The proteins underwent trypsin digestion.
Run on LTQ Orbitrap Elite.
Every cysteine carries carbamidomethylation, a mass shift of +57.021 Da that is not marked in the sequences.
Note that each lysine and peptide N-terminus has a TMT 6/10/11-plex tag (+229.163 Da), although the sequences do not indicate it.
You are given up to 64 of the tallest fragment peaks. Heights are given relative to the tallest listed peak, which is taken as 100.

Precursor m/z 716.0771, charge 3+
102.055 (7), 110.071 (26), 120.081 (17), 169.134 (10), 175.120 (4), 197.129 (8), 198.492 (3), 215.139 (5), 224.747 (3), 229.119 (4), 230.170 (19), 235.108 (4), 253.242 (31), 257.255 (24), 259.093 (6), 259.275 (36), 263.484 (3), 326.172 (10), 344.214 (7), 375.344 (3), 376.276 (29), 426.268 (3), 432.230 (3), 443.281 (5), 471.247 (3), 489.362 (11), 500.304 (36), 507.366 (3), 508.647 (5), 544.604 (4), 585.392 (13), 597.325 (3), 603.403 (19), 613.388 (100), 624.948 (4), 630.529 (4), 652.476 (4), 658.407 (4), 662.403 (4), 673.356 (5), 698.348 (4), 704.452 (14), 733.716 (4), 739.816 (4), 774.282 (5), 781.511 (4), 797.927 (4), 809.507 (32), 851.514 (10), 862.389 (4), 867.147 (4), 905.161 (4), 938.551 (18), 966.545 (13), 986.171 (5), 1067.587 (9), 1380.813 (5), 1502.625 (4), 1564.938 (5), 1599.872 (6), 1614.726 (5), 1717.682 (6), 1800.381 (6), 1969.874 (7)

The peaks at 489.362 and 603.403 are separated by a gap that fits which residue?
Between the peaks lies a gap of 114.041, matching asparagine (N), for which the residue mass is 114.043.

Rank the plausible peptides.
NVGLPVEELDFTNIK
Posterior probability: 99%

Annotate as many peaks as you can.
y1	376.276
y2	489.362
y3	603.403
y4	704.452
y5	851.514
y5++	426.268
y6	966.545
b1	344.214
b2	443.281
b3	500.304
b4	613.388
b6	809.507
b7	938.551
b8	1067.587
y3-H2O	585.392
a6	781.511
internal PV-CO	169.134
internal PV	197.129
internal VE	229.119
internal EE	259.093
internal PVE	326.172
internal VEEL	471.247
imm. E	102.055
imm. F	120.081
cleaved tag	230.170

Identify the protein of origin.
B box-type domain-containing protein (MGAL_10B011749, A0A8B6BRT1), residues 59 to 73.